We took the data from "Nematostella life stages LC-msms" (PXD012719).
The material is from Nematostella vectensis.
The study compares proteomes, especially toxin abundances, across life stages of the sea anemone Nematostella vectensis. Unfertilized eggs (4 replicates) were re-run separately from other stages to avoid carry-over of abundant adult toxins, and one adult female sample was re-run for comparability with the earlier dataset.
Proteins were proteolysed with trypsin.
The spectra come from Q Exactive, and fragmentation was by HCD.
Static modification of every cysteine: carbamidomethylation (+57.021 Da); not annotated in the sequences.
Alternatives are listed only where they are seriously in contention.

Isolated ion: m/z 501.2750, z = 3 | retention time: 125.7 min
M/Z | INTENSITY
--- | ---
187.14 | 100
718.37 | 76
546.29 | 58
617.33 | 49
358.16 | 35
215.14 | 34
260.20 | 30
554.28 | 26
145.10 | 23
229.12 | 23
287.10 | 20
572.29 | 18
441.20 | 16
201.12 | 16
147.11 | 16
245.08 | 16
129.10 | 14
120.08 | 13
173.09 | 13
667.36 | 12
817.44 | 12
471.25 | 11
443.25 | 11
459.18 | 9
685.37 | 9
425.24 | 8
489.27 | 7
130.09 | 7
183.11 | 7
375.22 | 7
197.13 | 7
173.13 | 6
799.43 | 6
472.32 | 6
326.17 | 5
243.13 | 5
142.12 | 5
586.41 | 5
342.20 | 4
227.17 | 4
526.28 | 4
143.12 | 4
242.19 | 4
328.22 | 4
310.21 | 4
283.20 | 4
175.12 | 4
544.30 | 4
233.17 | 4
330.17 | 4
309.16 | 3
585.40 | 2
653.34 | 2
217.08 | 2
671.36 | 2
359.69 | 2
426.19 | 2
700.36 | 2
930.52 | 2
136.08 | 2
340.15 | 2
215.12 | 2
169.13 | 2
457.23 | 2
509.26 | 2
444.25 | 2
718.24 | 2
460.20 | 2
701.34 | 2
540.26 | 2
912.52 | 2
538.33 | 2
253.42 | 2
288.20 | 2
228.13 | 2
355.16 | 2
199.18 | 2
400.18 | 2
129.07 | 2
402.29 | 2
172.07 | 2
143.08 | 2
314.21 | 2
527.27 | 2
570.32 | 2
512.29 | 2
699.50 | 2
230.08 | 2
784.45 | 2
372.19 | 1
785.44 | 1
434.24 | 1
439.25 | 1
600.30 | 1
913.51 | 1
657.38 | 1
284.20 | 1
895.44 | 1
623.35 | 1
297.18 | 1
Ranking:
1. TILDELVTAGNDLK (confidence 99%)
PTMs: none; Chemical formula: C65H112N16O24; Calculated mass: 1500.8035 Da; Precursor error: -0.2 ppm; Matched intensity: 84%; Precursor neutral mass: 1500.803 Da; Order not fixed by the main ion series: T1-I2
Labelled peaks:
int. AG 129.07
y1-H2O+ 129.10
y1-NH3+ 130.09
int. TA-CO 145.10
y1+ 147.11
int. GN 172.07
int. TA 173.09
int. VT-CO 173.13
int. VT-H2O 183.11
a2+ 187.14
b2-H2O+ 197.13
int. IL-CO 199.18
int. VT 201.12
b2+ 215.14
int. DE-CO 217.08
int. IL 227.17
int. LD 229.12
int. ND 230.08
y2-H2O+ 242.19
int. EL 243.13
int. DE 245.08
y2+ 260.20
int. GND 287.10
y6++ 309.16
b3-H2O+ 310.21
int. LVT 314.21
b3+ 328.22
int. LDE-H2O 340.15
int. ILD 342.20
int. LDE 358.16
y7++ 359.69
y3+ 375.22
int. GNDL 400.18
b4-H2O+ 425.24
b4+ 443.25
int. DELV 457.23
int. ILDE 471.25
y4+ 489.27
a5+ 544.30
y5+ 546.29
b5-H2O+ 554.28
b5+ 572.29
y6-NH3+ 600.30
y6+ 617.33
a6+ 657.38
b6-H2O+ 667.36
b6+ 685.37
y7-H2O+ 700.36
y7-NH3+ 701.34
y7+ 718.37
b7+ 784.45
y8-H2O+ 799.43
y8+ 817.44
y9-H2O+ 912.52
y9+ 930.52